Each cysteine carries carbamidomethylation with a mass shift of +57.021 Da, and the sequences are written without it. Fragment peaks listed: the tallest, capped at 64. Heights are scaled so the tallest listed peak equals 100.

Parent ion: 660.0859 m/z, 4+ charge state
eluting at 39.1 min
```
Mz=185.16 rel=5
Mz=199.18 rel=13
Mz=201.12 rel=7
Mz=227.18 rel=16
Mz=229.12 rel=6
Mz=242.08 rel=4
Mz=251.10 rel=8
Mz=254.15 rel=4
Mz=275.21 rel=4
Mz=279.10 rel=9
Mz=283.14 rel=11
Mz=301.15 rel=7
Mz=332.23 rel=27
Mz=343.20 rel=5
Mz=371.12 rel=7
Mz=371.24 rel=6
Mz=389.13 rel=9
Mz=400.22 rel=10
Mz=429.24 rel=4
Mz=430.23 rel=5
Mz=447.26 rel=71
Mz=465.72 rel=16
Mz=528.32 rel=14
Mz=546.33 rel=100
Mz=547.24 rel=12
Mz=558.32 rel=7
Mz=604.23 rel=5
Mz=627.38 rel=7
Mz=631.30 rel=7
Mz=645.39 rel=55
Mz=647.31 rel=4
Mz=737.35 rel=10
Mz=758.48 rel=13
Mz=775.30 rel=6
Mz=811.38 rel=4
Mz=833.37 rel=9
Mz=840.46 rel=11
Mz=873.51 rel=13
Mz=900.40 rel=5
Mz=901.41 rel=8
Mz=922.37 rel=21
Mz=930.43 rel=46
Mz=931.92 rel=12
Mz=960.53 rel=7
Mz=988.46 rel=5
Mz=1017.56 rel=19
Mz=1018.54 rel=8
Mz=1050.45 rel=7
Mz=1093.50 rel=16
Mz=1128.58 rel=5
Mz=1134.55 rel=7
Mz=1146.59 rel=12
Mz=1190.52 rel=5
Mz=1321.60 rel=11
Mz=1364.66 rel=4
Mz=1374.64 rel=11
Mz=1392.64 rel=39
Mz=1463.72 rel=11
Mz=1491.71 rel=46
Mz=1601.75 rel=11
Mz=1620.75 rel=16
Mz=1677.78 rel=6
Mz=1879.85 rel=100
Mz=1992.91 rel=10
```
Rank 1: YDSTHGNFKGTIAVEGSDLVVN[Deamidated]GKK
P(correct): 0.80
Competing matches: none close
What each peak is: 546.33 y_5+, 1879.85 b_18+, 447.26 y_4+, 645.39 y_6+, 1491.71 b_14+, 1392.64 b_13+, 332.23 y_3+, 922.37 b_8+, 1017.56 y_10+, 1620.75 b_15+, 873.51 y_8+, 758.48 y_7+, 1146.59 y_11+, 931.92 b_18-NH3++, 1374.64 b_13-H2O+, 1463.72 a_14+, 1321.60 b_12+, 737.35 b_14-H2O++, 1992.91 b_19+, 400.22 internal VN[Deamidated]GK, 279.10 b_2+, 389.13 internal EGSD, 251.10 a_2+, 960.53 y_9+, 201.12 internal VE-CO, 301.15 internal N[Deamidated]GK, 1050.45 b_9+, 229.12 internal VE, 1677.78 b_16+, 775.30 b_7+, 1190.52 b_11-H2O+, 988.46 b_19-NH3++, 604.23 b_5+, 343.20 internal GTIA, 1128.58 y_11-H2O+, 430.23 y_4-NH3+, 429.24 y_4-H2O+, 275.21 y_2+, 1364.66 a_13+

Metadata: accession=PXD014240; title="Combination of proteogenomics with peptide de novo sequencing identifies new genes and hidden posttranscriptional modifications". Organism(s): Sordaria macrospora. Experimental condition: strain: R19027 (wild type); genotype: wild type; genome: PRJNA391581; material: mycelium; time: 7 days; medium: BMM liquid medium; method: trypsin digestion, pH 8. The proteins had been digested by trypsin.